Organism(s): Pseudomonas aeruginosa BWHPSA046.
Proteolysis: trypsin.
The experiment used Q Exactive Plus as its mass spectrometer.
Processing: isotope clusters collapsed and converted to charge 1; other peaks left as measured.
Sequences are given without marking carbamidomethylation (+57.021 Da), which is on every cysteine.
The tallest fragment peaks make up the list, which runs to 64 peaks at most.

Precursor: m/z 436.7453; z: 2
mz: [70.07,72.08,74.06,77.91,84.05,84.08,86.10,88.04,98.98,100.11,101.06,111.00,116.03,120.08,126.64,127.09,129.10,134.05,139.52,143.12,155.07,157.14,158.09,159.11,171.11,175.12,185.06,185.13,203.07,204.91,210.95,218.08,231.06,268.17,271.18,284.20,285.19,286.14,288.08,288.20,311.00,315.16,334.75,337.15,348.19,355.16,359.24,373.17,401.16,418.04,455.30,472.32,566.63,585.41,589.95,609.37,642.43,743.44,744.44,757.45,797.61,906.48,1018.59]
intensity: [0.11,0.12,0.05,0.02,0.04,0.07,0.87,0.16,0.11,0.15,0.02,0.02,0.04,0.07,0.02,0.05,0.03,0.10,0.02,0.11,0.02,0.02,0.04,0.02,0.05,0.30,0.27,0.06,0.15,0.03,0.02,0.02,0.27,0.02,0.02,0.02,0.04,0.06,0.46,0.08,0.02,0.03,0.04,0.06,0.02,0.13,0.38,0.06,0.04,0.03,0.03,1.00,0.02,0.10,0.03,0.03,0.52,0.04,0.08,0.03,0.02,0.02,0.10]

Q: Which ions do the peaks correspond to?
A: {"472.32": "y4", "86.10": "immonium L/I", "642.43": "y6", "288.08": "b3", "359.24": "y3", "175.12": "y1", "231.06": "b2", "88.04": "a1", "203.07": "a2", "143.12": "GL-CO internal", "585.41": "y5", "288.20": "y2", "373.17": "a4", "185.13": "LA internal", "286.14": "DGL internal", "171.11": "GL internal", "401.16": "b4", "158.09": "y1-NH3", "757.45": "y7", "455.30": "y4-NH3", "271.18": "y2-NH3", "157.14": "LA-CO internal"}

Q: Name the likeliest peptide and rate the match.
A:
  DDGLLALR | very strong

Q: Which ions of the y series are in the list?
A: y1, y2, y3, y4, y5, y6 and y7.

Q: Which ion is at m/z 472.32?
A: Ion y4 is the peak at m/z 472.32: the last 4 residues (LALR), charge 1+.